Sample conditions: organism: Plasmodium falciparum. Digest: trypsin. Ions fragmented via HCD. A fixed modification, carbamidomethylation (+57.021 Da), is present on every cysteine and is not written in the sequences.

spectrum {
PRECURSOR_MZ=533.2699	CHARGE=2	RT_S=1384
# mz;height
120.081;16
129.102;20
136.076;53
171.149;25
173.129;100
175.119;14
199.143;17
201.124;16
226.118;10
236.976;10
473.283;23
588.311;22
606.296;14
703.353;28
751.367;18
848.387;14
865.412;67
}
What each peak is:
  175.12 y1+ +R
  473.28 y4+ +INA
  588.31 y5+ +D
  751.37 y6+ +Y
  865.41 y7+ +N
  201.12 b2+ +SI
  848.39 y7-NH3+
  173.13 a2+
  136.08 Imm-Y
Rank 1: SINYDINAR
How sure: very high
Alternatives: -
Mods: none
Calculated monoisotopic mass: 1064.5251 Da
Share of listed intensity explained: 70%
Bonds covered: 5 of 8
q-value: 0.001
Measured neutral mass: 1064.525 Da
Stretches of unproven order: S1-I2, I6-A8